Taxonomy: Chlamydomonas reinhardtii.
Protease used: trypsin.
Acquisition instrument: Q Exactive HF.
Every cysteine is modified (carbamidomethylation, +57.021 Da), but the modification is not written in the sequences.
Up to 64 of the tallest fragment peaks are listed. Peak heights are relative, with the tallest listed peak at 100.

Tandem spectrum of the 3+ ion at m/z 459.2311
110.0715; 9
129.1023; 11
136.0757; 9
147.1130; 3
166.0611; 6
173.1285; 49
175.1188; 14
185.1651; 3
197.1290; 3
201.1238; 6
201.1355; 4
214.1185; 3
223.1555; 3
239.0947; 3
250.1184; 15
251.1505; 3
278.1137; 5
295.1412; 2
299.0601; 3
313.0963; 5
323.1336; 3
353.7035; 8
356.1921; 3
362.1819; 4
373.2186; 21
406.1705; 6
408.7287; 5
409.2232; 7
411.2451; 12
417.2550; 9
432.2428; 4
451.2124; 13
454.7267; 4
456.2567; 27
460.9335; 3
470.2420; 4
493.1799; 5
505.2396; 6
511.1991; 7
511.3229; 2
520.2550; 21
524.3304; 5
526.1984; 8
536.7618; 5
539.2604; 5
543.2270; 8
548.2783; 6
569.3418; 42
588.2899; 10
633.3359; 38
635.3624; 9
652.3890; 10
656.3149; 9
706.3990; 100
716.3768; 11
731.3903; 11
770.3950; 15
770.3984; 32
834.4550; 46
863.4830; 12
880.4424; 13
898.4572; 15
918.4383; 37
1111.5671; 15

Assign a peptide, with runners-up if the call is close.
1. TVNYQHIM(ox)PTR - confident

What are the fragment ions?
y1 = 175.1188, y3 = 373.2186, y4 = 520.2550, y5 = 633.3359, y6 = 770.3984, y7 = 898.4572, y9^2+ = 588.2899, b2 = 201.1238, y3-17 = 356.1921, y4-64 = 456.2567, y5-64 = 569.3418, y6-64 = 706.3990, y7-64 = 834.4550, y7-18 = 880.4424, y9-64 = 1111.5671, a2 = 173.1285, NYQ internal = 406.1705, VNYQ internal = 505.2396, imm H = 110.0715, imm Y = 136.0757